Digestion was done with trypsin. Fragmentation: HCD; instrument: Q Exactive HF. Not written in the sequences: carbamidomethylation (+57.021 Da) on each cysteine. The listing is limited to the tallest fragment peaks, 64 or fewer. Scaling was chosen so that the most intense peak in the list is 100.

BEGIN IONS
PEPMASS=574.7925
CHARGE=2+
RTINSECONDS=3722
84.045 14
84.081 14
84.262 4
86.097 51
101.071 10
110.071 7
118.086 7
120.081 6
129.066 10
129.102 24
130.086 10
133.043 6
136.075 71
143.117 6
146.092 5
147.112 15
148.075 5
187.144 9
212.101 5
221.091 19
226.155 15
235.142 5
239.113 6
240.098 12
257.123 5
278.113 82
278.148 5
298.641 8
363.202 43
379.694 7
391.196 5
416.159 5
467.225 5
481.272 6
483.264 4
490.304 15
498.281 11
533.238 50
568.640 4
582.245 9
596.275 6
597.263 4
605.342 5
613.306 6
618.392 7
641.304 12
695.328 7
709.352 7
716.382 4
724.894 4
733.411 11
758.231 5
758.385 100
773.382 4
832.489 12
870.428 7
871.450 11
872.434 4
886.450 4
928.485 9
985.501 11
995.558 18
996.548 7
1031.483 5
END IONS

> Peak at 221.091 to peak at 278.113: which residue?
Spacing 57.022 -> glycine (G), residue mass 57.021.

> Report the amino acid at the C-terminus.
The residue is valine (V).

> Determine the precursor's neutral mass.
Neutral mass: 1147.570 Da; formula: (m/z − 1.00728) × 2.

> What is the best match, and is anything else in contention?
YGGLPKPTGCV
Est. probability: 99%
Alternatives: -

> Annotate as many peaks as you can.
758.385 y7; 278.113 b3; 136.075 immonium Y; 86.097 immonium L/I; 533.238 y5; 363.202 a4; 221.091 b2; 226.155 internal PK; 84.081 immonium K-NH3; 641.304 internal PKPTGC; 871.450 b9; 985.501 y10; 928.485 y9; 379.694 y7++; 118.086 y1; 133.043 immonium C(cam); 481.272 internal PKPTG; 1031.483 b10; 391.196 b4; 416.159 internal PTGC

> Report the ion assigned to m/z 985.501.
The peak at m/z 985.501 belongs to y10, i.e. the last 10 residues (GGLPKPTGCV), charge 1+.

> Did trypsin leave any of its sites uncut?
None were missed.